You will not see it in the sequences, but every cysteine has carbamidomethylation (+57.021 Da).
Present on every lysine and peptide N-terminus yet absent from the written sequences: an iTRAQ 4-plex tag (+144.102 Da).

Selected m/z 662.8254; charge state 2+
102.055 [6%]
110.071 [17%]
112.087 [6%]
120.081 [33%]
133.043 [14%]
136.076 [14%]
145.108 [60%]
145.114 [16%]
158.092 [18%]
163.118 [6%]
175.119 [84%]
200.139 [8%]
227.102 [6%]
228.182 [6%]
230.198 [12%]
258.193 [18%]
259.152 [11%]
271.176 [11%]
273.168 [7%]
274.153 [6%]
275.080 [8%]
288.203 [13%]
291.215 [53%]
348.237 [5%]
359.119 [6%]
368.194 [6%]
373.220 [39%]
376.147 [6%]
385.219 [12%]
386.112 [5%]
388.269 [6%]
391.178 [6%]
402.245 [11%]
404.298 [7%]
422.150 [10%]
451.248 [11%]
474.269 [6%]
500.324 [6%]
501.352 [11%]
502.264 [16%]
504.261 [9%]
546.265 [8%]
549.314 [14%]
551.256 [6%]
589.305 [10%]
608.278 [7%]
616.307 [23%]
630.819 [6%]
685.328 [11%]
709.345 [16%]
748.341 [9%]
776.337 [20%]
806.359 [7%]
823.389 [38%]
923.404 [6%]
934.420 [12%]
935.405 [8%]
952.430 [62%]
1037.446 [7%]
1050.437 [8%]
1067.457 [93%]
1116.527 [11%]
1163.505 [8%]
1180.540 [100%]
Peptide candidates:
* IDENCFNLR	99%
Elemental formula: C53[13C]3H89N16[15N]O18S; Monoisotopic mass: 1323.6363 Da; Precursor mass error: -0.1 ppm; Share of listed intensity explained: 64%; Species: Mus musculus
Labelled peaks: 175.119 is y1, 288.203 is y2, 402.245 is y3, 549.314 is y4, 709.345 is y5, 823.389 is y6, 952.430 is y7, 1067.457 is y8, 258.193 is b1, 373.220 is b2, 502.264 is b3, 616.307 is b4, 776.337 is b5, 923.404 is b6, 1037.446 is b7, 158.092 is y1-NH3, 271.176 is y2-NH3, 385.219 is y3-NH3, 806.359 is y6-NH3, 934.420 is y7-H2O, 935.405 is y7-NH3, 1050.437 is y8-NH3, 230.198 is a1, 474.269 is a3, 748.341 is a5, 275.080 is internal-NC, 359.119 is internal-DEN, 422.150 is internal-NCF, 102.055 is Imm-E, 112.087 is Imm-R-NH3, 120.081 is Imm-F, 133.043 is Imm-C(cam), 145.108 is cleaved tag

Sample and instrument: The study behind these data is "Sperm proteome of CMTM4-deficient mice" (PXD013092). The sample was sourced from Mus musculus. Sample details: material: sperm; itraq mix: Cmtm4 knockout and wild type. Cleavage enzyme: trypsin. Run on Q Exactive.